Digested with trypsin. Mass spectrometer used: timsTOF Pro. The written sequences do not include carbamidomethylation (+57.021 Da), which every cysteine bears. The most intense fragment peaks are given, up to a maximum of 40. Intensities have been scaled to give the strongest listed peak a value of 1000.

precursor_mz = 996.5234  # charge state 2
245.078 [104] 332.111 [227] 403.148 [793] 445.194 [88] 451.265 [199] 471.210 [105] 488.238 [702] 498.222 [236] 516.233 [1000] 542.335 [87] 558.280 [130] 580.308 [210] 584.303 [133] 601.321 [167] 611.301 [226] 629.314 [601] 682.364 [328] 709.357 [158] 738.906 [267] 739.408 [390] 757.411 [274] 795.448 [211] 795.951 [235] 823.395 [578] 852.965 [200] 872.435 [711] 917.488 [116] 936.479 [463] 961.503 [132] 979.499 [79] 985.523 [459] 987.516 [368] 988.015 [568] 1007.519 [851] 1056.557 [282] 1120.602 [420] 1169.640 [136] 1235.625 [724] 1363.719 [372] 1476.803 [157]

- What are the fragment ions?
  451.27	y3
580.31	y4
709.36	y5
823.40	y6
936.48	y7
1007.52	y8
1120.60	y9
1235.63	y10
1363.72	y11
682.36	y11++
1476.80	y12
738.91	y12++
795.45	y13++
852.97	y14++
917.49	y15++
403.15	b4
516.23	b5
629.31	b6
757.41	b7
872.44	b8
985.52	b9
1056.56	b10
1169.64	b11
498.22	b5-H2O
611.30	b6-H2O
488.24	a5
601.32	a6
987.52	prec-H2O++
988.02	prec-NH3++
245.08	internal ED
332.11	internal SED
445.19	internal SEDI
739.41	y12++ 13C
795.95	y13++ 13C

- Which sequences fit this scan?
  ASEDILKDIALNEELYR - 0.99

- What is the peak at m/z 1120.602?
  Peak at m/z 1120.602, assigned y9: the last 9 residues (IALNEELYR), charge 1+.